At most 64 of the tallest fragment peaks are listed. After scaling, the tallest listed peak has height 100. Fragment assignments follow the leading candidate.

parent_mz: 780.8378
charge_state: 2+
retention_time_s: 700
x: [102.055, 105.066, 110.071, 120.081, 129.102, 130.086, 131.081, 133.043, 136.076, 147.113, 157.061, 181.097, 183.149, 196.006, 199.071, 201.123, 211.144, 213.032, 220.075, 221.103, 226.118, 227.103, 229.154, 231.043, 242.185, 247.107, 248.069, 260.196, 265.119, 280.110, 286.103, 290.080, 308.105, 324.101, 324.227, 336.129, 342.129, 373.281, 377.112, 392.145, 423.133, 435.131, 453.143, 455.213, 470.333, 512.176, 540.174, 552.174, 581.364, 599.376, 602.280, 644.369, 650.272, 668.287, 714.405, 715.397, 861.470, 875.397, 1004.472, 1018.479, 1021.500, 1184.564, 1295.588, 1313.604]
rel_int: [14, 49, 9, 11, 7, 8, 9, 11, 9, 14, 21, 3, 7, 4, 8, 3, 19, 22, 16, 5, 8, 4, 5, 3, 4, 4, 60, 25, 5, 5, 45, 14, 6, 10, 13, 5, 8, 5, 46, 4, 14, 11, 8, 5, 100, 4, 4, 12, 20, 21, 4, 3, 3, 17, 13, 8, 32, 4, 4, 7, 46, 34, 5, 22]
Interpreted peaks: 147.113 [y1]; 260.196 [y2]; 373.281 [y3]; 470.333 [y4]; 599.376 [y5]; 714.405 [y6]; 861.470 [y7]; 1021.500 [y8]; 1184.564 [y9]; 1313.604 [y10]; 248.069 [b2]; 377.112 [b3]; 540.174 [b4]; 129.102 [y1-H2O]; 130.086 [y1-NH3]; 242.185 [y2-H2O]; 581.364 [y5-H2O]; 1004.472 [y8-NH3]; 1295.588 [y10-H2O]; 220.075 [a2]; 512.176 [a4]; 183.149 [int PL-CO]; 211.144 [int PL]; 227.103 [int EP]; 280.110 [int C[+57.0215]F-CO]; 290.080 [int C[+57.0215]E]; 308.105 [int C[+57.0215]F]; 324.101 [int YC[+57.0215]]; 324.227 [int PLL]; 342.129 [int DEP]; 392.145 [int FDE]; 423.133 [int C[+57.0215]FD]; 435.131 [int C[+57.0215]EY-H2O]; 453.143 [int C[+57.0215]EY]; 455.213 [int DEPL]; 552.174 [int C[+57.0215]FDE]; 102.055 [immonium E]; 120.081 [immonium F]; 133.043 [immonium C(cam)]; 136.076 [immonium Y]
Candidate peptides:
1. SC[+57.0215]EYC[+57.0215]FDEPLLK, probability 99%
Formula: C68H101N15O23S2; Theoretical neutral mass: 1559.6636 Da; Error: -1.6 ppm; Bond coverage: 10 of 11; Stretches of unproven order: S1-C2

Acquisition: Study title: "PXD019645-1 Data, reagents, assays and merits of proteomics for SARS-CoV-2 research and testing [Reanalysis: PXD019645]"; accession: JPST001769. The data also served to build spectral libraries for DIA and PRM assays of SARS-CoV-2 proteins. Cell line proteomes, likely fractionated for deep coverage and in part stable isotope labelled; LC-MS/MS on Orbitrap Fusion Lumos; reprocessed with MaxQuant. Digestion: trypsin. The mass spectrometer was Orbitrap Fusion Lumos.